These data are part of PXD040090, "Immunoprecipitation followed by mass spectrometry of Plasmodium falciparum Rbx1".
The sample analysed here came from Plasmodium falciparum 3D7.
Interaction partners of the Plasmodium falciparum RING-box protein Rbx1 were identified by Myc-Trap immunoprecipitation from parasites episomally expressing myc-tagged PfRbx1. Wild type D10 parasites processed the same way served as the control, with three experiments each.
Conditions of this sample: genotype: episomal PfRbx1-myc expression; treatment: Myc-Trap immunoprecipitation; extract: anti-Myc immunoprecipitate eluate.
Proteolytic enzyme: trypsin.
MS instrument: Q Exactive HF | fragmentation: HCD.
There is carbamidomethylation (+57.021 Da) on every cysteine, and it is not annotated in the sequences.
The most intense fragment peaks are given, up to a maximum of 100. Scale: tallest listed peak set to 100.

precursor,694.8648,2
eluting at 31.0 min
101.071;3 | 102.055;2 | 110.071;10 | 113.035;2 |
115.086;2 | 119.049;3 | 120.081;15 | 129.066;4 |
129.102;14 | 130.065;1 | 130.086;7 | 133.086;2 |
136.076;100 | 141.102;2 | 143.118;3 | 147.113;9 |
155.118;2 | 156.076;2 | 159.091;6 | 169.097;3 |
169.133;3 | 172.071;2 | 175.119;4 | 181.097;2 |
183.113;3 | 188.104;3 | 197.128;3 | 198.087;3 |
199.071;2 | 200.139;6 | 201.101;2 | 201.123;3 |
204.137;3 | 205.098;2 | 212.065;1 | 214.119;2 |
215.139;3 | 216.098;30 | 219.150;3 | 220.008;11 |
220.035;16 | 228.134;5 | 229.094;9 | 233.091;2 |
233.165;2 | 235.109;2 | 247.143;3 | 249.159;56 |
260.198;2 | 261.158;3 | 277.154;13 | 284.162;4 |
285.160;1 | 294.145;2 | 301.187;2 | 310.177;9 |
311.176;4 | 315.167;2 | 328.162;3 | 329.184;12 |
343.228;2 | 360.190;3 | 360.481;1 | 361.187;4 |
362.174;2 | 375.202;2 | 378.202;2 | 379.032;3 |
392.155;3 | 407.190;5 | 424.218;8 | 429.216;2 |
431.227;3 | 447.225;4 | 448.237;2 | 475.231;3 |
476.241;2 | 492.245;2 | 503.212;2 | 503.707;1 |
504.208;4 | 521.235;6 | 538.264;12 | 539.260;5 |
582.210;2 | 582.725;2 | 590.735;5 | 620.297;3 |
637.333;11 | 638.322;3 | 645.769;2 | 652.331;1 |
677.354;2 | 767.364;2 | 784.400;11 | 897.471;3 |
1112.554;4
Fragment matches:
m/z 147.113: y1
m/z 310.177: y2
m/z 424.218: y3
m/z 538.264: y4
m/z 637.333: y5
m/z 784.400: y6
m/z 897.471: y7
m/z 277.154: b2
m/z 378.202: b3
m/z 492.245: b4
m/z 129.102: y1-H2O
m/z 130.086: y1-NH3
m/z 407.190: y3-NH3
m/z 521.235: y4-NH3
m/z 620.297: y5-NH3
m/z 767.364: y6-NH3
m/z 360.190: b3-H2O
m/z 249.159: a2
m/z 188.104: int. TN-CO
m/z 197.128: int. IT-H2O
m/z 198.087: int. TN-H2O
m/z 200.139: int. NI-CO
m/z 214.119: int. VN
m/z 215.139: int. IT
m/z 216.098: int. TN
m/z 219.150: int. FV-CO
m/z 228.134: int. NI
m/z 229.094: int. NN
m/z 233.165: int. IF-CO
m/z 247.143: int. FV
m/z 261.158: int. IF
m/z 328.162: int. VNN
m/z 329.184: int. ITN
m/z 361.187: int. FVN
m/z 375.202: int. NIF
m/z 392.155: int. NNY
m/z 475.231: int. FVNN
m/z 120.081: immonium F
m/z 136.076: immonium Y
Sequence: YITNIFVNNYK
ID confidence: 0.99
Other possibilities: none close
PTMs: none | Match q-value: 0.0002 | Protein's organism: Plasmodium falciparum | Order not shown by the fragments: Y1-I2